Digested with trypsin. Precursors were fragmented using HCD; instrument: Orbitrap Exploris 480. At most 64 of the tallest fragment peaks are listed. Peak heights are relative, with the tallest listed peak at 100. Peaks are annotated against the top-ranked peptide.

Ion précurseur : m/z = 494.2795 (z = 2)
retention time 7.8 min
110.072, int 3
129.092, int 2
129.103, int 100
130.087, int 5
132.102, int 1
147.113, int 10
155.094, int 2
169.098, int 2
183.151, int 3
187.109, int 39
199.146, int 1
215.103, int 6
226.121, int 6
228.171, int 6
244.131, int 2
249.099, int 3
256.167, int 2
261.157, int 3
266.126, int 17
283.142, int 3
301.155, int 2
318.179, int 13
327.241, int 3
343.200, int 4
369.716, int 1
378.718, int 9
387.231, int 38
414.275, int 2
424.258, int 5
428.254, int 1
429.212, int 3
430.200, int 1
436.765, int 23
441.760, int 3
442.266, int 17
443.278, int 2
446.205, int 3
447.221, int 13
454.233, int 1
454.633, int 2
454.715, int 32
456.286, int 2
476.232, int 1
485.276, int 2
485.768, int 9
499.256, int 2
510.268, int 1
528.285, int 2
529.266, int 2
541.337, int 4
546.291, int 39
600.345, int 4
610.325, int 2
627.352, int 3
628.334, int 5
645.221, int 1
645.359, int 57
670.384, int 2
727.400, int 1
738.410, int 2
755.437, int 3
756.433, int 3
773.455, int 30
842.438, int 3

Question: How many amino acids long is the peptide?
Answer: 9 residues.

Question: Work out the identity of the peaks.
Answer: y1-H2O = 129.103, y6 = 645.359, a2 = 187.109, y5 = 546.291, y7++ = 387.231, y7 = 773.455, y8++ = 436.765, b4 = 442.266, y4 = 447.221, y3 = 318.179, y1 = 147.113, precursor-NH3++ = 485.768, y7-NH3++ = 378.718, int(VK) = 228.171, b2 = 215.103, b4-H2O = 424.258, y6-NH3 = 628.334, y1-NH3 = 130.087, b3 = 343.200, b5 = 541.337, y6-H2O = 627.352, y7-NH3 = 756.433, int(VKV) = 327.241, y2 = 261.157, y4-H2O = 429.212, y7-H2O = 755.437, int(KVVE) = 456.286, precursor-H2O++ = 485.276, b6 = 670.384, y2-NH3 = 244.131, a4 = 414.275, y3-NH3 = 301.155, y5-H2O = 528.285, y5-NH3 = 529.266, b7 = 727.400, y4-NH3 = 430.200, y8-NH3++ = 428.254, int(VV) = 199.146

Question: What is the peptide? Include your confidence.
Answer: DVKVVEGNK
Estimated probability: 0.99

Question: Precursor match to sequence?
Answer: +4.8 ppm, based on a calculated m/z of 494.2771.